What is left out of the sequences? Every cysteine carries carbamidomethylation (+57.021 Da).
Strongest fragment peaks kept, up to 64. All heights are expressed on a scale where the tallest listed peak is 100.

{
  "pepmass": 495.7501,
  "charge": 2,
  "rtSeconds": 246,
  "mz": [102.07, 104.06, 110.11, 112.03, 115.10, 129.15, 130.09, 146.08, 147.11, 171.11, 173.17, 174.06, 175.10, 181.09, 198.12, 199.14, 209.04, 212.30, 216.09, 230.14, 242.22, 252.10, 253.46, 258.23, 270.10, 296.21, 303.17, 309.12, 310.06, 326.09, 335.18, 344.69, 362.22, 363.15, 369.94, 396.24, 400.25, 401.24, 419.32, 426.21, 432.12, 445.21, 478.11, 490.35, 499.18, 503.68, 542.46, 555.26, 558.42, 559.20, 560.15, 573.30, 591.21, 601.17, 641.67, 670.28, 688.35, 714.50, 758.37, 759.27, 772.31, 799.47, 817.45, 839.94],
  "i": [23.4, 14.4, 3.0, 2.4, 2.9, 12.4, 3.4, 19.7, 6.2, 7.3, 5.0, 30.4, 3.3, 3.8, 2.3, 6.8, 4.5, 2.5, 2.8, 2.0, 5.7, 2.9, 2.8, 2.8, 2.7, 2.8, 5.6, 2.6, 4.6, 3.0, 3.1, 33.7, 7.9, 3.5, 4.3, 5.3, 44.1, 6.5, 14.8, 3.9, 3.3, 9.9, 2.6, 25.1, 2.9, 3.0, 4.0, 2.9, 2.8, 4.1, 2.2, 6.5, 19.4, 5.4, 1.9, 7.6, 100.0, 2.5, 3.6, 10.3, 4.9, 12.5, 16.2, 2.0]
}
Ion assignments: {"362.22": "y3", "419.32": "y4", "490.35": "y5", "591.21": "y6", "688.35": "y7", "344.69": "y7^2", "817.45": "y8", "174.06": "b1", "303.17": "b2", "400.25": "b3", "129.15": "y1-18", "258.23": "y2-17", "573.30": "y6-18", "799.47": "y8-18", "146.08": "a1", "104.06": "imm. M"}
Peptide: [+42.0106]-MEPTAGSKK (near certain)
Mods: acetylation on the N-terminus; Mass error: +0.5 ppm; Matched intensity: 63%; Stretches of unproven order: S7-K9

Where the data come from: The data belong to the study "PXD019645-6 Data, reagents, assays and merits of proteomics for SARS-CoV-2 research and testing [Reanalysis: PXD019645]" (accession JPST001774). Digestion: trypsin. Acquisition instrument: Orbitrap Fusion Lumos. MS2 resolution: low (0.5 m/z tolerance).